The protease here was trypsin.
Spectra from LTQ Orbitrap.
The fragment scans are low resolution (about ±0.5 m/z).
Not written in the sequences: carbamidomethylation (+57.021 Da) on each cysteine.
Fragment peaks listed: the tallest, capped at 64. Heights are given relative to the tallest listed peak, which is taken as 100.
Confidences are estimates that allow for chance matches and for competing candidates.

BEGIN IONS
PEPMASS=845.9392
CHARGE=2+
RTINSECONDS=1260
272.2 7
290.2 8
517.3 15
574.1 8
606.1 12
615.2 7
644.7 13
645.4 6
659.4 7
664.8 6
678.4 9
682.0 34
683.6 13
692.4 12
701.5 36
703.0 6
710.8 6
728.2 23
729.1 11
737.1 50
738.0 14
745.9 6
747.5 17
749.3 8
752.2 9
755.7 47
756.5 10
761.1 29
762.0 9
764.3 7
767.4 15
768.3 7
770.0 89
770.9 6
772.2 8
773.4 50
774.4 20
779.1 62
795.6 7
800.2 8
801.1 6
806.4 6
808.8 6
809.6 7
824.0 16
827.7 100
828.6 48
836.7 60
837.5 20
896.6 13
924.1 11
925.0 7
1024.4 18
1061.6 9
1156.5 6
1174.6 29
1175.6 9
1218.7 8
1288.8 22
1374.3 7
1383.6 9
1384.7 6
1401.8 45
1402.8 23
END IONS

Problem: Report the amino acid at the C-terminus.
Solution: K = lysine.

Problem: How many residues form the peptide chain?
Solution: It has 15 residues.

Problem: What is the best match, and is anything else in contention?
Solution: TVQGSGHQEHINIHK(+6)
Confidence in the match: 99%
Other candidates: none close

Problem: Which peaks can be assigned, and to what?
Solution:
272.2,y2-18
290.2,y2
517.3,y4
682.0,y12(2+)
701.5,b13(2+)
737.1,y13-18(2+)
745.9,y13(2+)
749.3,y6-18
767.4,y6
768.3,y6+i
770.0,b14(2+)
836.7,parent-18(2+)
896.6,y7
1024.4,y8
1061.6,b10
1156.5,b11-18
1174.6,b11
1175.6,b11+i
1218.7,y10
1288.8,b12 or y11-17
1383.6,b13-18
1401.8,b13
1402.8,b13+i

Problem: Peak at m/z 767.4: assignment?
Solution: m/z 767.4 is due to y6, that is, the last 6 residues (HINIHK), charge 1+.

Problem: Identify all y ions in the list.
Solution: y2, y4, y6, y7, y8, y10, y12 and y13.